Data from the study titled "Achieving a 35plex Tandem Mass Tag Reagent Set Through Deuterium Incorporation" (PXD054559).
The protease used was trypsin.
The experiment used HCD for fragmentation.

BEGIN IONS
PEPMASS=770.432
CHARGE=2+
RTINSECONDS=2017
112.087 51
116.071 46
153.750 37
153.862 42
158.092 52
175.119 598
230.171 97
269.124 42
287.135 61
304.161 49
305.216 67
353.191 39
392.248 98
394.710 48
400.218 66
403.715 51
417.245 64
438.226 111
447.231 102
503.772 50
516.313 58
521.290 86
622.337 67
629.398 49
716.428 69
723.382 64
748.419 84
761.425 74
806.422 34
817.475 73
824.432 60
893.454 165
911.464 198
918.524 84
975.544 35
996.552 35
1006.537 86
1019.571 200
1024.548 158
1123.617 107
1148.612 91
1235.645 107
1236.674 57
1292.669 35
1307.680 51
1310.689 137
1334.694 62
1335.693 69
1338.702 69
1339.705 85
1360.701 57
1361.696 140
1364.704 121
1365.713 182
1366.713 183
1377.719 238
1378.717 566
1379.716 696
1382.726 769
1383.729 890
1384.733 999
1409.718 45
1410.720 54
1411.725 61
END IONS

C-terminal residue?
R, arginine.

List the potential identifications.
1. (tmtpro)-SETTTSLVLER (very strong, 99%)

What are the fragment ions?
112.087: imm R-NH3; 158.092: y1-NH3; 175.119: y1; 287.135: y2-NH3; 304.161: y2; 305.216: tag ion; 392.248: b1; 400.218: y3-NH3; 417.245: y3; 516.313: y4; 521.290: b2; 622.337: b3; 629.398: y5; 716.428: y6; 723.382: b4; 761.425: parent-H2O++; 806.422: b5-H2O; 817.475: y7; 824.432: b5; 893.454: b6-H2O; 911.464: b6; 918.524: y8; 996.552: a7; 1006.537: b7-H2O; 1019.571: y9; 1024.548: b7; 1123.617: b8; 1148.612: y10

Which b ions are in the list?
b1, b2, b3, b4, b5, b6, b7 and b8.

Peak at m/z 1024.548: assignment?
For m/z 1024.548, the assignment is b7: the first 7 residues (SETTTSL), charge 1+.